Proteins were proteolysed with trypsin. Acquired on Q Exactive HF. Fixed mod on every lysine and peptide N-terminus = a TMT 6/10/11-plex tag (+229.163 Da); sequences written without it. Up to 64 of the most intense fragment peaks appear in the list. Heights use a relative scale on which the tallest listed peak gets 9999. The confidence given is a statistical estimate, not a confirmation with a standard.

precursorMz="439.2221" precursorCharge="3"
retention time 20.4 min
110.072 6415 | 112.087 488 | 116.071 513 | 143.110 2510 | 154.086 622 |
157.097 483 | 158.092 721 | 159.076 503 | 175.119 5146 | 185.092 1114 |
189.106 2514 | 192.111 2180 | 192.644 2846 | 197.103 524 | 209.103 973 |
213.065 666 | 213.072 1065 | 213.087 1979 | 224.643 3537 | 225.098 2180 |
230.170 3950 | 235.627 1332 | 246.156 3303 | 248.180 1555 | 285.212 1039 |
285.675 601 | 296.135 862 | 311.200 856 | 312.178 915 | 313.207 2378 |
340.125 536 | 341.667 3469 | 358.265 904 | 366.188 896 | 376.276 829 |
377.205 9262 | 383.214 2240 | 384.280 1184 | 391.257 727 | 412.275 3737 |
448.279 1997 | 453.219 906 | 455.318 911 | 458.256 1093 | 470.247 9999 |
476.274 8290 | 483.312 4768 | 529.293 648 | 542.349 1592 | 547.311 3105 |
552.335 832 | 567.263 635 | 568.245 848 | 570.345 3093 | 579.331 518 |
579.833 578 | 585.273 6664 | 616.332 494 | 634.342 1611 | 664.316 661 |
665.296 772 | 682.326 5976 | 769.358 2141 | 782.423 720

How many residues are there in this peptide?
10 residues.

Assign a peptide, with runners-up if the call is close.
* M(+15.99)VASPDSHAR | 0.99

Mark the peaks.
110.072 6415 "imm(H)" | 112.087 488 "imm(R-NH3)" | 116.071 513 "unknown" | 143.110 2510 "unknown" | 154.086 622 "unknown" |
157.097 483 "int(SP-CO)" | 158.092 721 "y1-NH3" | 159.076 503 "int(AS)" | 175.119 5146 "y1" | 185.092 1114 "int(SP)" |
189.106 2514 "unknown" | 192.111 2180 "y3^2" | 192.644 2846 "unknown" | 197.103 524 "int(SH-CO)" | 209.103 973 "int(HA)" |
213.065 666 "unknown" | 213.072 1065 "unknown" | 213.087 1979 "int(PD)" | 224.643 3537 "unknown" | 225.098 2180 "int(SH)" |
230.170 3950 "intact tag" | 235.627 1332 "y4^2" | 246.156 3303 "y2" | 248.180 1555 "unknown" | 285.212 1039 "unknown" |
285.675 601 "unknown" | 296.135 862 "int(SHA)" | 311.200 856 "unknown" | 312.178 915 "unknown" | 313.207 2378 "unknown" |
340.125 536 "int(DSH)" | 341.667 3469 "y6^2" | 358.265 904 "unknown" | 366.188 896 "y3-NH3" | 376.276 829 "unknown" |
377.205 9262 "b1" | 383.214 2240 "y3" | 384.280 1184 "unknown" | 391.257 727 "unknown" | 412.275 3737 "b2-CH4SO" |
448.279 1997 "a2" | 453.219 906 "y4-NH3" | 455.318 911 "unknown" | 458.256 1093 "unknown" | 470.247 9999 "y4" |
476.274 8290 "b2" | 483.312 4768 "b3-CH4SO" | 529.293 648 "unknown" | 542.349 1592 "unknown" | 547.311 3105 "b3" |
552.335 832 "unknown" | 567.263 635 "y5-H2O" | 568.245 848 "y5-NH3" | 570.345 3093 "b4-CH4SO" | 579.331 518 "unknown" |
579.833 578 "unknown" | 585.273 6664 "y5" | 616.332 494 "b4-H2O" | 634.342 1611 "b4" | 664.316 661 "y6-H2O" |
665.296 772 "y6-NH3" | 682.326 5976 "y6" | 769.358 2141 "y7" | 782.423 720 "b6-CH4SO"

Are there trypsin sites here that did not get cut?
No.

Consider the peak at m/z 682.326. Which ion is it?
That peak, m/z 682.326, is y6: the last 6 residues (PDSHAR), charge 1+.

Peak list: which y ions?
y1, y2, y3, y4, y5, y6 and y7.